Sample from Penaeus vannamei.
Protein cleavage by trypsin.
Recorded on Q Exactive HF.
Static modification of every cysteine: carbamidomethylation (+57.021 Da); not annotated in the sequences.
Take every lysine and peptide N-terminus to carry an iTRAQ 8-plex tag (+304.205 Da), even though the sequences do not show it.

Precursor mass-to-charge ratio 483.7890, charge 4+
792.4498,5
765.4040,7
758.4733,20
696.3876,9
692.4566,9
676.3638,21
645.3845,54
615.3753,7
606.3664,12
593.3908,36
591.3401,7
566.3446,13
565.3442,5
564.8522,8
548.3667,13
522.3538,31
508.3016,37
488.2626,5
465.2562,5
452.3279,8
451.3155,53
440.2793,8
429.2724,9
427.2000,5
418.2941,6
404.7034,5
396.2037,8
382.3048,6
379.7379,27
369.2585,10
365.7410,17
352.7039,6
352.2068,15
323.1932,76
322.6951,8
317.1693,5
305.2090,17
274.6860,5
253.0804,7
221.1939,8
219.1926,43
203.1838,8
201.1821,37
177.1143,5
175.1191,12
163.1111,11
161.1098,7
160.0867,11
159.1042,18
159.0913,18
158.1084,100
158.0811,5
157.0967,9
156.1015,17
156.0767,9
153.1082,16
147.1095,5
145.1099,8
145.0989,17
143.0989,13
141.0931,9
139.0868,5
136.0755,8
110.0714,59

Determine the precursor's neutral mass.
Neutral mass = 4 × (m/z − 1.00728) = 1931.127 Da.

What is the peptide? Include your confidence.
KYDITHDK
Probability: 99%
Alternative assignments: n/a

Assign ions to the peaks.
Imm-H 110.0714; y1+ 451.3155; b3++ 508.3016; y3++ 352.2068; y2+ 566.3446; b5-H2O++ 606.3664; b1++ 369.2585; Imm-Y 136.0755; b4++ 564.8522; b5++ 615.3753

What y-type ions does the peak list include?
y1, y2 and y3.

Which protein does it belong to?
Protein-lysine N-methyltransferase C7M84_001690 (C7M84_001690, A0A3R7QI16), residues 130 to 137.

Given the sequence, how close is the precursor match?
Computed m/z 483.7884, giving +1.3 ppm error.

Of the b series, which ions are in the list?
b1, b3, b4 and b5.